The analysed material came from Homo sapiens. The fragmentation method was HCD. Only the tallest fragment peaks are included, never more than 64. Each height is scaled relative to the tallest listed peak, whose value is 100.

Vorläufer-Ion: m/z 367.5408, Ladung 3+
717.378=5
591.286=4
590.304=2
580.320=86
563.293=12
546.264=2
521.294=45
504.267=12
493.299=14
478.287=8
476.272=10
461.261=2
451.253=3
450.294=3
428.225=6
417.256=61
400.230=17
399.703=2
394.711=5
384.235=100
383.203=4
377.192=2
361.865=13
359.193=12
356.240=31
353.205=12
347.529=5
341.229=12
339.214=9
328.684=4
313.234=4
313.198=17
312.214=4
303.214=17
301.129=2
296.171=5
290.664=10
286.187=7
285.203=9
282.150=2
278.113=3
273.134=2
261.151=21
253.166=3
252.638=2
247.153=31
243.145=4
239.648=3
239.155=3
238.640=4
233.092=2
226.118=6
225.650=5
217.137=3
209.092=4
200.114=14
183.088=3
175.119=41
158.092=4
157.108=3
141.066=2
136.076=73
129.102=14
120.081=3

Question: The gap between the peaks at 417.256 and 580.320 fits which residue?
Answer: The spacing of 163.064 matches tyrosine (Y), whose residue mass is 163.063.

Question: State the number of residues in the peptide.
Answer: A total of 8 residues.

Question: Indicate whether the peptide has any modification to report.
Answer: Yes, this peptide has carbamylation on the N-terminus.

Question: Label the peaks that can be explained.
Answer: 175.119 (y1 +R), 303.214 (y2 +K), 417.256 (y3 +N), 580.320 (y4 +Y), 290.664 (y4++), 717.378 (y5 +H), 359.193 (y5++), 394.711 (y6++ +A), 451.253 (y7++ +L), 200.114 (b1 +[+43.0058]-R), 313.198 (b2 +L), 384.235 (b3 +A), 521.294 (b4 +H), 261.151 (b4++), 399.703 (b6++ +YN), 157.108 (y1-H2O), 158.092 (y1-NH3), 286.187 (y2-NH3), 400.230 (y3-NH3), 563.293 (y4-NH3), 282.150 (y4-NH3++), 296.171 (b2-NH3), 504.267 (b4-NH3), 252.638 (b4-NH3++), 285.203 (a2), 356.240 (a3), 493.299 (a4), 361.865 (prec-NH3+++), 243.145 (int NK), 273.134 (int HY-CO), 278.113 (int YN), 301.129 (int HY), 136.076 (imm Y)

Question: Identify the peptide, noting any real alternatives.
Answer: [+43.0058]-RLAHYNKR (99%)

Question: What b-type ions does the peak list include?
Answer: b1, b2, b3, b4 and b6.